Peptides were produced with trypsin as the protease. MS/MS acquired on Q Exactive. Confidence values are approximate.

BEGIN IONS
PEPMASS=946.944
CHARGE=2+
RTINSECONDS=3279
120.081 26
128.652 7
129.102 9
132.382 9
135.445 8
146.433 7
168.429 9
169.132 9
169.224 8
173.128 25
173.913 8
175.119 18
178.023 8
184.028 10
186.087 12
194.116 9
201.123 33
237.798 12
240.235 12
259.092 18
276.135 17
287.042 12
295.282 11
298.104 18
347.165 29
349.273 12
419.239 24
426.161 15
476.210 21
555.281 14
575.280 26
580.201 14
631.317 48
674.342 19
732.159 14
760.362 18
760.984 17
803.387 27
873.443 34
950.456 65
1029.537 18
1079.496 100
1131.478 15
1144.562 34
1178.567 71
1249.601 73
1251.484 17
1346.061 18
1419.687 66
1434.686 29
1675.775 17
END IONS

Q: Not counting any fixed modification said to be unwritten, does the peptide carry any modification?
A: No, none.

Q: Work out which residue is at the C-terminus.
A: That is arginine (R).

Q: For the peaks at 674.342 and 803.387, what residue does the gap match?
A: The interval measures 129.045 and matches glutamate (E), residue mass 129.043.

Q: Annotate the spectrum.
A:
175.119	y1
347.165	y3
476.210	y4
575.280	y5
674.342	y6
803.387	y7
950.456	y8
1079.496	y9
1178.567	y10
1249.601	y11
1434.686	y13
201.123	b2
173.128	a2
186.087	GQ internal
259.092	EE internal
120.081	F immonium

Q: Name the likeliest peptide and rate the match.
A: {"SLEEGQAVEFEVVEGDR": 0.99}

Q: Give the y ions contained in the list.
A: y1, y3, y4, y5, y6, y7, y8, y9, y10, y11 and y13.

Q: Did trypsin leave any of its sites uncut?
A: It has none.

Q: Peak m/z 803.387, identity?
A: m/z 803.387 represents y7, namely the last 7 residues (EVVEGDR), charge 1+.

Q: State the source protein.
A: Cold shock protein CspA (cspA, Q7A2R8), residues 40 to 56.